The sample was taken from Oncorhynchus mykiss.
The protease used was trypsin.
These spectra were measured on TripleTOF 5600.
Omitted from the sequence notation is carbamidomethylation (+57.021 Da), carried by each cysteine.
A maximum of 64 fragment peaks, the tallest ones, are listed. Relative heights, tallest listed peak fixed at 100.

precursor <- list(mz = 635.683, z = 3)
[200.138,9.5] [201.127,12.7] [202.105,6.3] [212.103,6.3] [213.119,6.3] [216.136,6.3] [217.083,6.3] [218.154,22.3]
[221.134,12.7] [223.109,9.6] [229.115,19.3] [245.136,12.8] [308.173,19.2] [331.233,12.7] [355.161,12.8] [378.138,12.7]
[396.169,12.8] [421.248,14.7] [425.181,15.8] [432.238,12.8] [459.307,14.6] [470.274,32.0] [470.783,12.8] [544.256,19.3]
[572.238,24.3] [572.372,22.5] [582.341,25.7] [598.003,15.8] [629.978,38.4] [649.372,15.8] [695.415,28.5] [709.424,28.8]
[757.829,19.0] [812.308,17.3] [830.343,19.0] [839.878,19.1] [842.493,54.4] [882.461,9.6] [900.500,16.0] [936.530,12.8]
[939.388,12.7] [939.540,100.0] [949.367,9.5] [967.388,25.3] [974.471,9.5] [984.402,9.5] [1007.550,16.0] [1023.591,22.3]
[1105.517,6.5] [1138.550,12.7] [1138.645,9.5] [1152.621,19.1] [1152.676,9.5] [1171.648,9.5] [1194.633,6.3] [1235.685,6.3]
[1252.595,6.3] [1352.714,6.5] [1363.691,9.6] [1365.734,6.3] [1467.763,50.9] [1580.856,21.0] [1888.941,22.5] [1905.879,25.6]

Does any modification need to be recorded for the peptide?
No modifications to list.

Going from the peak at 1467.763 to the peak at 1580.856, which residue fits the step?
Between the peaks lies a gap of 113.093, matching leucine or isoleucine (L/I), for which the residue mass is 113.084.

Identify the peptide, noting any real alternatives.
NPLIDTVESNLHIQIAK
Estimated confidence: very strong

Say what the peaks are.
y2-H2O at 200.138, y2-NH3 at 201.127, b2 at 212.103, y3 at 331.233, b4-NH3 at 421.248, y5 at 572.372, y6 at 709.424, b8 at 882.461, y9 at 1023.591, y10 at 1152.621, y13 at 1467.763, y14 at 1580.856

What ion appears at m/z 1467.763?
m/z 1467.763 = y13; the last 13 residues (DTVESNLHIQIAK), charge 1+.

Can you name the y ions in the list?
y3, y5, y6, y9, y10, y13 and y14.

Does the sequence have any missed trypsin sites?
No site was missed.